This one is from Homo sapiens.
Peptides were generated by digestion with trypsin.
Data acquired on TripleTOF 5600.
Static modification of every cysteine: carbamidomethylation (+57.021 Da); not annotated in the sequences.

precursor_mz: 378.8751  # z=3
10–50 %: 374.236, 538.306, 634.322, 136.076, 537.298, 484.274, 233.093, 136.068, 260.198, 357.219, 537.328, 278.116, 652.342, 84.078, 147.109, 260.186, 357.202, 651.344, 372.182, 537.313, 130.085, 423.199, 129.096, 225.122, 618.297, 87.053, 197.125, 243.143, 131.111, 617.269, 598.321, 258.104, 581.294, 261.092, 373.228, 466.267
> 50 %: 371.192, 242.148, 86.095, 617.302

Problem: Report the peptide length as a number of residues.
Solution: 9 residues long.

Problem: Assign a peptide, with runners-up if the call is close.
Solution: LQELNYNLK - 0.99

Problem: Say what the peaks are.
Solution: 86.095: imm(L/I), 130.085: y1-NH3, 136.076: imm(Y), 225.122: b2-NH3, 242.148: b2, 260.198: y2, 357.219: y3-NH3, 371.192: b3, 374.236: y3, 466.267: b4-H2O, 484.274: b4, 537.298: y4, 581.294: b5-NH3, 598.321: b5, 634.322: y5-NH3, 651.344: y5

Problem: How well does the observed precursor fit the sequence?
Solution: m/z (calc) = 378.8766; error = -4.0 ppm.

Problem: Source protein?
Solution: Signal transducer and activator of transcription 1-alpha/beta (STAT1, P42224), residues 351 to 359.

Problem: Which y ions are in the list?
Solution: y2, y3, y4 and y5.